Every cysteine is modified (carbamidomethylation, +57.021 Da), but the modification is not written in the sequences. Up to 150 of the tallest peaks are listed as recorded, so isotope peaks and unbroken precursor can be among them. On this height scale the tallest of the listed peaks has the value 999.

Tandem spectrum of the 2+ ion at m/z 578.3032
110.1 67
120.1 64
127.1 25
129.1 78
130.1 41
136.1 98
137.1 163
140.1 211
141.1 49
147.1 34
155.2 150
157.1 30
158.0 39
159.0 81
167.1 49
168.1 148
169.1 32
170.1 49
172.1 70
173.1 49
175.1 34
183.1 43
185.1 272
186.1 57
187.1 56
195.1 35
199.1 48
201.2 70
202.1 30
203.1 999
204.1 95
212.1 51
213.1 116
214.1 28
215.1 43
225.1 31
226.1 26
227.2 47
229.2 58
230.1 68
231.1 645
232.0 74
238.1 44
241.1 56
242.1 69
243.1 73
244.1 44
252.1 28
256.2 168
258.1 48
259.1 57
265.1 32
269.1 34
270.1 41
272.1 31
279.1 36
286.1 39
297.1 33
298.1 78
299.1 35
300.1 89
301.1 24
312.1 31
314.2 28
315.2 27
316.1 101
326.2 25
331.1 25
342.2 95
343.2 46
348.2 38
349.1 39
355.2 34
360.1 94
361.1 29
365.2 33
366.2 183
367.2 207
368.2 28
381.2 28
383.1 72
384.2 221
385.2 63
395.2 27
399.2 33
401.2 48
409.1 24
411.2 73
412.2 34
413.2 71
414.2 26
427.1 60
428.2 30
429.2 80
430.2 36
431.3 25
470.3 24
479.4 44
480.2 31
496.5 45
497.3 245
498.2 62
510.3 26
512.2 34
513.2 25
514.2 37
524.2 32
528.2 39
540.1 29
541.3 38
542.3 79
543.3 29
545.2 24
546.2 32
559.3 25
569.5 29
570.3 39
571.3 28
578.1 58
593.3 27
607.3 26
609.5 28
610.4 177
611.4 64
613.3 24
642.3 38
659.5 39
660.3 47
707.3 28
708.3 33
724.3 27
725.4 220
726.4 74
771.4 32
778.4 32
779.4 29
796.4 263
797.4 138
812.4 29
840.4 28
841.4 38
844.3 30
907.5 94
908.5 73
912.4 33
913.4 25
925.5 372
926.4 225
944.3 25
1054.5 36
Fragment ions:
155.2,y1
256.2,y2
384.2,y3
497.3,y4
610.4,y5
725.4,y6
796.4,y7
925.5,y8
1054.5,y9
231.1,b2
360.1,b3
546.2,b5
137.1,y1-H2O
238.1,y2-H2O
366.2,y3-H2O
367.2,y3-NH3
707.3,y6-H2O
778.4,y7-H2O
907.5,y8-H2O
213.1,b2-H2O
342.2,b3-H2O
413.2,b4-H2O
203.1,a2
361.1,b3 13C
368.2,y3-NH3 13C
385.2,y3 13C
414.2,b4-H2O 13C
498.2,y4 13C
611.4,y5 13C
726.4,y6 13C
797.4,y7 13C
926.4,y8 13C
Best candidate: TEEADLLQTK[Label:13C(6)15N(2)] (near certain)
Modified residues: a heavy SILAC label on K10
Chemical formula: C42[13C]6H82N10[15N]2O20
Calculated monoisotopic mass: 1154.5910 Da
Explained intensity: 49%
Protein match: Structural maintenance of chromosomes protein 2 (SMC2, O95347)
Residues: 723-732
Protein's organism: Homo sapiens
Precursor neutral mass: 1154.592 Da
Order taken from the database: none

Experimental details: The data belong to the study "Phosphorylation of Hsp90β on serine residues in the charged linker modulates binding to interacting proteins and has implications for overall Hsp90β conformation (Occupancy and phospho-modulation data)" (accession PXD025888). Material from Homo sapiens was analysed. The instrument was Orbitrap Fusion. Low-resolution MS/MS; allow 0.5 m/z on fragment masses.